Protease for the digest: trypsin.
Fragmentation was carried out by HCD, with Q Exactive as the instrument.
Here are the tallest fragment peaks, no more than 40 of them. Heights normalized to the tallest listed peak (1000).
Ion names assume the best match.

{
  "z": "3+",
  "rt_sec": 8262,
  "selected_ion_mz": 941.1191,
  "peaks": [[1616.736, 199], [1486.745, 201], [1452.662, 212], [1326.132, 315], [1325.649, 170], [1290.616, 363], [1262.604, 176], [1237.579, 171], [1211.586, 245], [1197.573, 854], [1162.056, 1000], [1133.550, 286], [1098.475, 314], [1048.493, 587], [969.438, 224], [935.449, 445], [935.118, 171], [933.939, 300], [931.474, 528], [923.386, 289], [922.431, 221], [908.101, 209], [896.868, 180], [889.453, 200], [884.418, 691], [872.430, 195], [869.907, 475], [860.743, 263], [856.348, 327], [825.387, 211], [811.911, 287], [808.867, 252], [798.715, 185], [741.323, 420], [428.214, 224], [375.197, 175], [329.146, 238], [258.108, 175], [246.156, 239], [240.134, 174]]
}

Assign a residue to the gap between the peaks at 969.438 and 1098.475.
The residue mass of glutamate (E) is 129.043, which matches the gap of 129.037.

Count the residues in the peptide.
The peptide is 27 residues long.

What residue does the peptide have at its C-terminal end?
R (arginine).

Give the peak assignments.
246.156 y2, 258.108 int. AGE, 329.146 int. AAGE, 375.197 y3, 428.214 b5, 741.323 y6, 808.867 y14++, 856.348 y7, 860.743 y24+++, 884.418 y25+++, 908.101 y26+++, 933.939 y16++, 935.118 precursor-H2O+++, 935.449 precursor-NH3+++, 969.438 y8, 1048.493 y18++, 1098.475 y9, 1133.550 y20++, 1162.056 y21++, 1197.573 y10, 1290.616 y24++, 1326.132 y25++, 1616.736 y14

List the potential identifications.
VAAGEAGGITQHIGAYQVEIDHNDEAR
Assignment confidence: near certain